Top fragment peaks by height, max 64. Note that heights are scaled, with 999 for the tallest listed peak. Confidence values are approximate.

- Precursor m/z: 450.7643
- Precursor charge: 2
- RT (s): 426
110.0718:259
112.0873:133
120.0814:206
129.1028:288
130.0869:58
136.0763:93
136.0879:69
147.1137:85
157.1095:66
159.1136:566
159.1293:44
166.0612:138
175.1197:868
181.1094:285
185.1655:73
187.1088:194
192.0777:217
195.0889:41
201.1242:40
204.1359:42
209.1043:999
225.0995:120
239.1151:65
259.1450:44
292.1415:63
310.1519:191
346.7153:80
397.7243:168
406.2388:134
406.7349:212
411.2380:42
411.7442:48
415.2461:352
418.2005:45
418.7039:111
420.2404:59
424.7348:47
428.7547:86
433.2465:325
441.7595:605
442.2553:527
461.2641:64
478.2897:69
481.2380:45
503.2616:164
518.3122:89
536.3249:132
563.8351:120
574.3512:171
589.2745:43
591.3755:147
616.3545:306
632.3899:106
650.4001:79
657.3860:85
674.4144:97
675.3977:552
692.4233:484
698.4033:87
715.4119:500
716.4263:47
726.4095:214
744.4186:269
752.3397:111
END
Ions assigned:
110.0718: immonium H
112.0873: immonium R-NH3
120.0814: immonium F
157.1095: y1-H2O
175.1197: y1
181.1094: a2
209.1043: b2
239.1151: int. HT
292.1415: b3-H2O
310.1519: b3
346.7153: y5²⁺
406.2388: y6-H2O²⁺
406.7349: y6-NH3²⁺
415.2461: y6²⁺
441.7595: p-H2O²⁺
442.2553: p-NH3²⁺
461.2641: y3-NH3
478.2897: y3
518.3122: int. TLFR
574.3512: y4-NH3
591.3755: y4
674.4144: y5-H2O
675.3977: y5-NH3
692.4233: y5
726.4095: b6
Candidate peptides:
1) AHTLFRR - high, 95%
Modifications: none; Precursor error: +5.6 ppm; Matched intensity: 57%; Backbone bonds with an ion: 5 of 6; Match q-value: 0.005; Source protein: Protein translocase subunit SecA (secA, A0ABM9R9V2); Location: 298-304; Taxon: Acididesulfobacillus acetoxydans; Order not fixed by the main ion series: F5-R6

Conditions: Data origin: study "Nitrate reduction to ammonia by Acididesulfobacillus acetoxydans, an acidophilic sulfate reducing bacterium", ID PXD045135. Organism of origin: Acididesulfobacillus acetoxydans. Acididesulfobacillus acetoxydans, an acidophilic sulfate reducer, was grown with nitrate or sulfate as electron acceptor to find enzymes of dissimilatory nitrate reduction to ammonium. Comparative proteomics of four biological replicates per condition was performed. Sample conditions: strain: DSM 29876; material: cells; medium: anoxic basal medium with glycerol and yeast extract; time: mid-exponential phase; treatment: nitrate as electron acceptor (20 mM nitrate). Proteolytic enzyme: trypsin. Instrument: Orbitrap Exploris 480; fragmentation: HCD.